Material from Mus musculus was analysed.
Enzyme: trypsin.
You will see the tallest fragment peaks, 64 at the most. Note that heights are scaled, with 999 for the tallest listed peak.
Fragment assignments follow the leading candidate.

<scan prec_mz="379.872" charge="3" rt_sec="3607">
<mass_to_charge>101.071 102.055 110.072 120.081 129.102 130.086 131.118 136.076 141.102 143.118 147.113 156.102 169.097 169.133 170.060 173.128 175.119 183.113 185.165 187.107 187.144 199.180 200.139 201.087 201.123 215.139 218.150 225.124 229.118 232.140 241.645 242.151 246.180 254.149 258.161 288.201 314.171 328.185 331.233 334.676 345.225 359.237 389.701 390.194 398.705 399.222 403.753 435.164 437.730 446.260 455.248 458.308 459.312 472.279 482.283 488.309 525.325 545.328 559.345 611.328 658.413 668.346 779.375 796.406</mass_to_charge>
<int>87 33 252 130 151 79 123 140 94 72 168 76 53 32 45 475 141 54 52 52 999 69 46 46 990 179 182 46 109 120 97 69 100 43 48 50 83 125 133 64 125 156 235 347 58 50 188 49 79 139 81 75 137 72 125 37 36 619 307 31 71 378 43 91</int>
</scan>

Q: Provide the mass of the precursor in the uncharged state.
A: From (m/z − 1.00728) × 3 we get 1136.594 Da.

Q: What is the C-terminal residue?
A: Residue: arginine (R).

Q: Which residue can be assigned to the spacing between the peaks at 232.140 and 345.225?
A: The spacing of 113.085 matches leucine or isoleucine (L/I), whose residue mass is 113.084.

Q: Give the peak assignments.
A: y1 +R 175.119, y2 +G 232.140, y3 +L 345.225, y4 +H 482.283, y4^2 241.645, y5 +E 611.328, y6 +G 668.346, y6^2 334.676, y7 +Q 796.406, y7^2 398.705, y8^2 +I 455.248, b2 +DI 229.118, y7-17 779.375, y7-18^2 389.701, y7-17^2 390.194, a2 201.123, Q immonium 101.071, E immonium 102.055, H immonium 110.072

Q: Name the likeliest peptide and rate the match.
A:
- DIIQGEHLGR: firm, 99%